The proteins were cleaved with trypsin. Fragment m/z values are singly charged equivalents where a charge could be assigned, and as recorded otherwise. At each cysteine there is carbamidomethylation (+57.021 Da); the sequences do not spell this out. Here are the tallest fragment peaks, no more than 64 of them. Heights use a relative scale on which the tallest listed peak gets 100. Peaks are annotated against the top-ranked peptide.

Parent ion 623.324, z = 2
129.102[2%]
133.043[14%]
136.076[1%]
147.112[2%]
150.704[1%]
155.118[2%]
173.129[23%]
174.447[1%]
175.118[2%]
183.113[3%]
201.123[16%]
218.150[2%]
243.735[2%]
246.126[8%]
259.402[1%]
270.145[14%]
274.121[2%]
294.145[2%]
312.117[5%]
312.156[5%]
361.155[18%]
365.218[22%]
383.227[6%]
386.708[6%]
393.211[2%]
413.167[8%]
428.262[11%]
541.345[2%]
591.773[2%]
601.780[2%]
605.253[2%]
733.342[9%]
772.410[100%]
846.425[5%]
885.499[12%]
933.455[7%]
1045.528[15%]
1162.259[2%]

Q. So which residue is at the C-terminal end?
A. Arginine, R.

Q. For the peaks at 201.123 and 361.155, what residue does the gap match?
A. A residue mass of 160.031, that of cysteine (C) with carbamidomethylation, matches the observed gap of 160.032.

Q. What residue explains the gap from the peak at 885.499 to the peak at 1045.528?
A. Measured gap 160.029 versus residue mass 160.031: a match to cysteine (C) with carbamidomethylation.

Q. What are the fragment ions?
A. y1 (175.118) | y6 (772.410) | y6²⁺ (386.708) | y7 (885.499) | y8 (1045.528) | b2 (201.123) | b3 (361.155) | b7 (846.425) | b2-H2O (183.113) | a2 (173.129) | int(LC-CO) (246.126) | int(LC) (274.121) | Imm-C(cam) (133.043)

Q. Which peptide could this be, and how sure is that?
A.
1. SLCIPFQQPR (99%)

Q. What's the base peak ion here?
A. You are looking at y6 at m/z 772.410, which corresponds to the last 6 residues (PFQQPR), charge 1+.

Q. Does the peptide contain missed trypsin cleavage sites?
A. No site was missed.

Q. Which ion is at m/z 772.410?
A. You are looking at y6 at m/z 772.410, which corresponds to the last 6 residues (PFQQPR), charge 1+.

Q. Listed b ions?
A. b2, b3 and b7.